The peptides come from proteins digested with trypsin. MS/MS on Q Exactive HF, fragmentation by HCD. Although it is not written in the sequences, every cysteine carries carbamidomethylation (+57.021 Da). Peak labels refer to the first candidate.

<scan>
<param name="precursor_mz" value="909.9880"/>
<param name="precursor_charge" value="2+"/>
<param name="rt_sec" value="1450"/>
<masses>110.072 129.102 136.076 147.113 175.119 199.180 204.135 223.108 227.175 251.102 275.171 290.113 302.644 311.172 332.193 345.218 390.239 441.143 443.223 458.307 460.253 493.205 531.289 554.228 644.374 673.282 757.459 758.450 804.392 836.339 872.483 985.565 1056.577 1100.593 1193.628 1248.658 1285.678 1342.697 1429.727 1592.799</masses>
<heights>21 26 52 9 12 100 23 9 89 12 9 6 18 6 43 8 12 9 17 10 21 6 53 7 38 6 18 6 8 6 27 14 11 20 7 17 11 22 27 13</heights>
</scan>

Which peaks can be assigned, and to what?
y(1) (147.113) | y(2) (204.135) | y(3) (275.171) | y(4) (332.193) | y(5) (460.253) | y(6) (531.289) | y(7) (644.374) | y(8) (757.459) | y(9) (872.483) | y(10) (985.565) | y(11) (1100.593) | y(13) (1285.678) | y(14) (1342.697) | y(15) (1429.727) | y(16) (1592.799) | b(2) (227.175) | b(3) (390.239) | y(1)-H2O (129.102) | y(5)-NH3 (443.223) | a(2) (199.180) | int YS-CO (223.108) | int YS (251.102) | Imm-Y (136.076)

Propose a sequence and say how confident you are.
IIYSGGQDLDILAQGAGK (high, 99%)

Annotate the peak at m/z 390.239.
m/z: 390.239 | Ion: b(3) | Description: the first 3 residues (IIY), charge 1+

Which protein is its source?
Sucrose-phosphatase (LOC100829936, I1H316), residues 159 to 176.

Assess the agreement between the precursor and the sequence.
theoretical_mz=909.9834; error=+5.0 ppm.